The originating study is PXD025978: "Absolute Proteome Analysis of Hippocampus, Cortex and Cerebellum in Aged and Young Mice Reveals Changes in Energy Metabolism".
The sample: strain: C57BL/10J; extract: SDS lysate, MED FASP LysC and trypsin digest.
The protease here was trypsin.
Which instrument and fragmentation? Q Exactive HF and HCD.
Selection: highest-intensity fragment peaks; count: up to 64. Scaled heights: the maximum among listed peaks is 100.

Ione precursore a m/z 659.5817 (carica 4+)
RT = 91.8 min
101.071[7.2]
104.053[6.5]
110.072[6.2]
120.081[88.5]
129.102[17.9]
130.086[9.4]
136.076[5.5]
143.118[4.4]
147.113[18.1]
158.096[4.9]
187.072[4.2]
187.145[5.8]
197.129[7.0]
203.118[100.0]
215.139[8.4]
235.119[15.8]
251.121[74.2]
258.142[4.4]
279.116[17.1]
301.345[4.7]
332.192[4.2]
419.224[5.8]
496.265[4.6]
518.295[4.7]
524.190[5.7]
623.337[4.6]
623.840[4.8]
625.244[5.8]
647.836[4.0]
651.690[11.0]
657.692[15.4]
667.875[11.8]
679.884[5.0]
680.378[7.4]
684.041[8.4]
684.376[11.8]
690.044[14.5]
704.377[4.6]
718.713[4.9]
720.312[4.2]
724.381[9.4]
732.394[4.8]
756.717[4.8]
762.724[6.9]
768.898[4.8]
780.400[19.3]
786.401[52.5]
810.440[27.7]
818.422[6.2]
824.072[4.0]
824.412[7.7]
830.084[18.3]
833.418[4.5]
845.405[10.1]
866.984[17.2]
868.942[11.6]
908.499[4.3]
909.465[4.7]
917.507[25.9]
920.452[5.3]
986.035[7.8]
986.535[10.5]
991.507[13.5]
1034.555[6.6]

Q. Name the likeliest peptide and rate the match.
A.
* FMADCPHTIGVEFGTRIIEVSGQK (prob. 99%)

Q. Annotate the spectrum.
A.
101.071  imm. Q
104.053  imm. M
110.072  imm. H
120.081  imm. F
129.102  y1-H2O
130.086  y1-NH3
147.113  y1
187.072  int(AD)
187.145  int(TI-CO)
197.129  int(TI-H2O)
215.139  int(TI)
235.119  int(PH)
251.121  a2
258.142  y2-NH3
279.116  b2
332.192  y3
419.224  y4
518.295  y5
657.692  y18³⁺
667.875  y12²⁺
690.044  y19³⁺
724.381  y20³⁺
732.394  y13²⁺
762.724  y21³⁺
786.401  y22³⁺
810.440  y15²⁺
830.084  y23³⁺
866.984  y16²⁺
908.499  y17-H2O²⁺
917.507  y17²⁺
986.035  y18²⁺
986.535  y18²⁺ M+1
1034.555  y19²⁺

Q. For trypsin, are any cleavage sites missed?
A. 1, located after R16.

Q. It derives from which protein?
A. Ras-related protein Rab-14 (Rab14, Q91V41), residues 36 to 59.

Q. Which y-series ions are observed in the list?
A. y1, y3, y4, y5, y12, y13, y15, y16, y17, y18, y19, y20, y21, y22 and y23.